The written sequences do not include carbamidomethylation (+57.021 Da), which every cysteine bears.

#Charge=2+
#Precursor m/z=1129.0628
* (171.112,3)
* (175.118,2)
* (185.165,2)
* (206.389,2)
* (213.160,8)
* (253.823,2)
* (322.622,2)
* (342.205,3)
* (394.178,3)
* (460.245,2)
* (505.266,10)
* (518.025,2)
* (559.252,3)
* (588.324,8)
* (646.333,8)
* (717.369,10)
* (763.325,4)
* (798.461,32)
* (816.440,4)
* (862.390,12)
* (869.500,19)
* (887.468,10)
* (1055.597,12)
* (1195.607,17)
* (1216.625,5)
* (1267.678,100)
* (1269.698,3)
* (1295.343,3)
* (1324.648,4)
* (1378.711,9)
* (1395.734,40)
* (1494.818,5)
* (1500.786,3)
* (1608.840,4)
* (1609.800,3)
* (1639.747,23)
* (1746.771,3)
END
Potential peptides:
1. AVDESFNVQPDSVAPIWNLR (99%)
Molecular formula: C101H153N27O32 | Theoretical neutral mass: 2256.1175 Da | Bonds covered: 10 of 19 | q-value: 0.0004 | Precursor neutral mass: 2256.111 Da
Assigned peaks: b2 (171.112), y1 (175.118), y4 (588.324), b7 (763.325), y6 (798.461), b8 (862.390), y7 (869.500), y9 (1055.597), y11 (1267.678), y12-NH3 (1378.711), y12 (1395.734), y13 (1494.818), y14 (1608.840)

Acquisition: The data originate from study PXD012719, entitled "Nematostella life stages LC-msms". The material is from Nematostella vectensis. Cleavage enzyme: trypsin. Acquisition was done on Q Exactive. The peak lists were processed by MaxQuant, which moves fragments of known charge to their 1+ m/z.